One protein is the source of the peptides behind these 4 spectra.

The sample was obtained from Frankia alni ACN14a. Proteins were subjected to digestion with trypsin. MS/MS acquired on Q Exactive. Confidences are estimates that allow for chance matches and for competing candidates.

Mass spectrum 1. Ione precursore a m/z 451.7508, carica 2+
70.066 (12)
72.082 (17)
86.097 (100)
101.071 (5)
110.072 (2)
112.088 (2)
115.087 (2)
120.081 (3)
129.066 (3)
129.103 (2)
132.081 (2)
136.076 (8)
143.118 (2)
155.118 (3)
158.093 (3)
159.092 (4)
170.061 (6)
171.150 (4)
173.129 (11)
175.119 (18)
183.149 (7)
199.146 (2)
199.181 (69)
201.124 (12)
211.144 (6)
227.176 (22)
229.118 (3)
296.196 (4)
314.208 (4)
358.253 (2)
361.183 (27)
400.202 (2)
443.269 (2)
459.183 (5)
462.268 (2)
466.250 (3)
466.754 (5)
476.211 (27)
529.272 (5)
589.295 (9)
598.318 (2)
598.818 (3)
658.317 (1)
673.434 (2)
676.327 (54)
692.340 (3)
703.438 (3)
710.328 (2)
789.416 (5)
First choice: LLSIDGER
ID confidence: secure, 99%
Fragment matches:
175.119 → y1
361.183 → y3
476.211 → y4
589.295 → y5
676.327 → y6
789.416 → y7
227.176 → b2
314.208 → b3
158.093 → y1-NH3
459.183 → y4-NH3
658.317 → y6-H2O
296.196 → b3-H2O
199.181 → a2
173.129 → internal LS-CO
201.124 → internal LS
229.118 → internal ID
86.097 → imm L/I
112.088 → imm R-NH3

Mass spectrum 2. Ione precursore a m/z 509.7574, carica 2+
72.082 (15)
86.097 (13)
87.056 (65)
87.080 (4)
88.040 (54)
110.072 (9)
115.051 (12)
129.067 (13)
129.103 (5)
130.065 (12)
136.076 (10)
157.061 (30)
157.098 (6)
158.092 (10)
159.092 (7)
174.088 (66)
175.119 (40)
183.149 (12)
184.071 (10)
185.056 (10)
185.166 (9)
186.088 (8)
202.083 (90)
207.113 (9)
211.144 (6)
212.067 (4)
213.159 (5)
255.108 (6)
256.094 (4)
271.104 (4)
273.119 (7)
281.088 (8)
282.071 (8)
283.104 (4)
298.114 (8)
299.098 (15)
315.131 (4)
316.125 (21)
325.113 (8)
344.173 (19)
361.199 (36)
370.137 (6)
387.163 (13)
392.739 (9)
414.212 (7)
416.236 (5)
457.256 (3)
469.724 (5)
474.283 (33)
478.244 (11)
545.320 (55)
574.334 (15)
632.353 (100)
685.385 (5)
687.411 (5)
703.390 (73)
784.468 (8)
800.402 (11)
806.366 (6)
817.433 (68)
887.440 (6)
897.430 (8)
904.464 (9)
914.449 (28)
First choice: NSNASAIWR
ID confidence: secure, 99%
Fragment matches:
175.119 → y1
361.199 → y2
474.283 → y3
545.320 → y4
632.353 → y5
703.390 → y6
817.433 → y7
904.464 → y8
202.083 → b2
316.125 → b3
387.163 → b4
158.092 → y1-NH3
344.173 → y2-NH3
457.256 → y3-NH3
685.385 → y6-H2O
800.402 → y7-NH3
887.440 → y8-NH3
184.071 → b2-H2O
185.056 → b2-NH3
298.114 → b3-H2O
299.098 → b3-NH3
370.137 → b4-NH3
87.056 → a1
174.088 → a2
186.088 → internal NA
255.108 → internal SNA-H2O
273.119 → internal SNA
86.097 → imm L/I
159.092 → imm W

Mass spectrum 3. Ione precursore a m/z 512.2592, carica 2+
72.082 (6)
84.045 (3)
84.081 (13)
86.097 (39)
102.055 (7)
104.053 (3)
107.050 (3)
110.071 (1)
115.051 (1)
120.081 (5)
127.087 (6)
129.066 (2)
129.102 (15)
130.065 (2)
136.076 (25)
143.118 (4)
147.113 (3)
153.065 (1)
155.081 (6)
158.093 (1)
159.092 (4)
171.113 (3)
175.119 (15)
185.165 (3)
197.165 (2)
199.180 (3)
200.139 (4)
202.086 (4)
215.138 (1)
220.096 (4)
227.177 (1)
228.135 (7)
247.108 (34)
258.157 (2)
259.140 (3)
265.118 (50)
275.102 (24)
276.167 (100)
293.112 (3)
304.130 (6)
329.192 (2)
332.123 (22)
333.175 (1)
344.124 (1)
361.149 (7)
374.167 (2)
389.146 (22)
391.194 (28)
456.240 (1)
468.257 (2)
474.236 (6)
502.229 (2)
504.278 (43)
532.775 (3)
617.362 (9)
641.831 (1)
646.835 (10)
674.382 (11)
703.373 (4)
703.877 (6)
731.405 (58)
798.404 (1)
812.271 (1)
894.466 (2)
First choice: EYGGLLDTR
ID confidence: secure, 99%
Fragment matches:
175.119 → y1
276.167 → y2
391.194 → y3
504.278 → y4
617.362 → y5
674.382 → y6
731.405 → y7
894.466 → y8
293.112 → b2
158.093 → y1-NH3
258.157 → y2-H2O
259.140 → y2-NH3
374.167 → y3-NH3
275.102 → b2-H2O
332.123 → b3-H2O
389.146 → b4-H2O
502.229 → b5-H2O
102.055 → a1
265.118 → a2
115.051 → internal GG
143.118 → internal GL-CO
171.113 → internal GL
199.180 → internal LL-CO
227.177 → internal LL
228.135 → internal GGL
84.045 → imm E-H2O
86.097 → imm L/I
136.076 → imm Y

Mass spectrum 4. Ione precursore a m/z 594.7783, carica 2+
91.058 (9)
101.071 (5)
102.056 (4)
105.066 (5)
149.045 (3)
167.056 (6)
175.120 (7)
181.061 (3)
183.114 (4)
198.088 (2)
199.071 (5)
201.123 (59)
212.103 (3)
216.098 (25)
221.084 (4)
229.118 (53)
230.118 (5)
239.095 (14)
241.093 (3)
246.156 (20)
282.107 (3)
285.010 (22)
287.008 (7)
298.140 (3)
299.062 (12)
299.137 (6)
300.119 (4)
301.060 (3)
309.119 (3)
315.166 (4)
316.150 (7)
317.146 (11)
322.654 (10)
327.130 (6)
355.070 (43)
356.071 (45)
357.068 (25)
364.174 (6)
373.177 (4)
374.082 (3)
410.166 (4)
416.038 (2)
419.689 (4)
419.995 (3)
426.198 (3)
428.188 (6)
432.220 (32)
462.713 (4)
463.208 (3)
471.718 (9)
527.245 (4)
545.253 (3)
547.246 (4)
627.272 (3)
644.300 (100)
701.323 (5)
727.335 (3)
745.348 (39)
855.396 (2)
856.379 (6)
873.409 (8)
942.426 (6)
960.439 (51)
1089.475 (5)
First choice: VESQTPDGEAR
ID confidence: secure, 99%
Fragment matches:
175.120 → y1
246.156 → y2
432.220 → y4
547.246 → y5
644.300 → y6
322.654 → y6^2
745.348 → y7
373.177 → y7^2
873.409 → y8
960.439 → y9
1089.475 → y10
229.118 → b2
316.150 → b3
545.253 → b5
627.272 → y6-NH3
727.335 → y7-H2O
364.174 → y7-H2O^2
855.396 → y8-H2O
856.379 → y8-NH3
942.426 → y9-H2O
471.718 → y9-H2O^2
298.140 → b3-H2O
426.198 → b4-H2O
527.245 → b5-H2O
201.123 → a2
198.088 → internal SQ-H2O
216.098 → internal SQ
299.137 → internal SQT-H2O
317.146 → internal SQT
101.071 → imm Q
102.056 → imm E

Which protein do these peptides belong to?
succinate dehydrogenase (sdhA, Q0RE27).

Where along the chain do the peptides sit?
EYGGLLDTR (145-153), NSNASAIWR (249-257), LLSIDGER (497-504), VESQTPDGEAR (594-604).

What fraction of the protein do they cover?
In residues: 37 of 645, or 6%.